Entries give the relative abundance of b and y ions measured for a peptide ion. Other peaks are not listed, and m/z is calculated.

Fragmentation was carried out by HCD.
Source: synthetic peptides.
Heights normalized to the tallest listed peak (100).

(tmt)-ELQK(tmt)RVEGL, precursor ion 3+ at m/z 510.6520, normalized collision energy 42
132.102 42 y1
189.123 39 y2
359.213 100 b1
465.800 17 y6²⁺
472.297 67 b2
479.310 69 b4²⁺
529.830 28 y7²⁺
573.336 14 y5
586.372 50 y8²⁺
600.355 31 b3

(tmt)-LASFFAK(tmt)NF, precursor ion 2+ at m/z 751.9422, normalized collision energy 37
343.254 100 b1
414.291 65 b2
501.323 48 b3
612.381 63 b7²⁺
637.387 36 y3
648.392 42 b4
669.403 53 b8²⁺
708.424 46 y4
795.460 45 b5
855.493 41 y5
866.497 30 b6
1002.561 25 y6
1089.593 37 y7
1160.630 57 y8

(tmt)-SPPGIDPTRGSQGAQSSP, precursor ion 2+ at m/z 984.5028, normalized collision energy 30
116.071 4 y1
203.103 3 y2
317.202 57 b1
414.255 2 b2
568.329 2 b4
575.825 2 b9²⁺
681.413 8 b5
711.881 4 b12²⁺
775.910 2 b14²⁺
777.879 4 y16²⁺
796.440 89 b6
826.405 100 y17²⁺
839.939 12 b15²⁺
883.455 18 b16²⁺
926.971 40 b17²⁺
1075.513 3 y11
1172.565 97 y12
1287.592 4 y13
1457.698 3 y15
1554.751 7 y16
1651.803 13 y17

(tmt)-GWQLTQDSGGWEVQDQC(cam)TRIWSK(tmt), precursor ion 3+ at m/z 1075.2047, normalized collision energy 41
287.192 49 b1
376.276 39 y1
463.308 29 y2
473.271 49 b2
601.330 100 b3
649.387 43 y3
654.358 32 y8²⁺
714.414 44 b4
762.471 25 y4
815.461 26 b5
943.520 10 b6
1011.507 12 y14²⁺
1058.547 32 b7
1145.579 9 b8
1202.600 8 b9
1259.622 19 b10
1307.709 18 y8
1550.795 7 y10

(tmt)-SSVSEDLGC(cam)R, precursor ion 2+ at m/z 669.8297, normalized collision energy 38
175.119 38 y1
317.202 11 b1
392.171 6 y3
404.234 12 b2
503.303 11 b3
505.255 100 y4
590.335 6 b4
620.282 10 y5
719.377 11 b5
834.404 78 b6
836.357 7 y7
935.425 4 y8
947.488 9 b7
1004.510 9 b8
1022.457 7 y9

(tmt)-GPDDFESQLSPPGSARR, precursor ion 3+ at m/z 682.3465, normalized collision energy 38
175.119 36 y1
273.659 1 y5²⁺
287.192 9 b1
322.185 25 y6²⁺
370.712 85 y7²⁺
402.257 2 y3
414.228 29 y8²⁺
470.770 6 y9²⁺
499.271 28 b3
534.799 3 y10²⁺
546.311 5 y5
578.315 26 y11²⁺
614.298 100 b4
642.836 3 y12²⁺
643.363 28 y6
716.371 36 y13²⁺
740.416 50 y7
761.367 50 b5
773.884 14 y14²⁺
827.448 21 y8
879.924 4 y16²⁺
890.409 48 b6
935.960 9 b16²⁺
940.532 6 y9
977.441 16 b7
1068.591 1 y10
1105.500 26 b8
1155.623 1 y11
1218.584 5 b9
1305.616 5 b10

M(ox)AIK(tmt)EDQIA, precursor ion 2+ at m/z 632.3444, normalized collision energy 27
203.139 10 y2
219.080 15 b2
331.198 4 y3
332.164 17 b3
345.215 4 b4²⁺
409.736 5 b5²⁺
467.249 15 b6²⁺
531.279 100 b7²⁺
587.821 64 b8²⁺
689.422 12 b4
818.464 7 b5
932.525 14 y6
1045.609 7 y7
1061.550 7 b7

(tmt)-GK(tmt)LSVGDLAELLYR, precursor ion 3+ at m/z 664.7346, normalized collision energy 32
175.119 27 y1
322.728 3 b2²⁺
338.182 4 y2
379.270 11 b3²⁺
422.786 18 b4²⁺
451.266 4 y3
472.321 26 b5²⁺
500.831 8 b6²⁺
558.345 100 b7²⁺
564.350 23 y4
614.887 17 b8²⁺
650.405 26 b9²⁺
693.393 7 y5
714.927 74 b10²⁺
764.430 11 y6
771.469 56 b11²⁺
828.011 26 b12²⁺
877.514 37 y7
909.542 9 b13²⁺
992.541 4 y8
1049.563 21 y9
1148.631 6 y10
1235.663 4 y11
1348.747 2 y12

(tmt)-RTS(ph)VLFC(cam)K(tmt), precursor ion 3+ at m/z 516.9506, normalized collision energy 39
193.639 9 b1²⁺
244.163 14 b2²⁺
268.657 11 y2²⁺
327.662 19 b3²⁺
342.191 8 y3²⁺
376.276 90 y1
377.197 3 b4²⁺
386.271 5 b1
433.739 9 b5²⁺
507.273 2 b6²⁺
536.306 100 y2
683.375 80 y3
796.459 19 y4
895.527 8 y5

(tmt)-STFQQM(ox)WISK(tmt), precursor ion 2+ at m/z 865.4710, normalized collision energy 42
317.202 64 b1
376.276 68 y1
418.250 71 b2
463.308 100 y2
565.318 58 b3
576.392 45 y3
693.377 67 b4
762.471 27 y4
821.435 56 b5
968.471 4 b6
1037.565 4 y6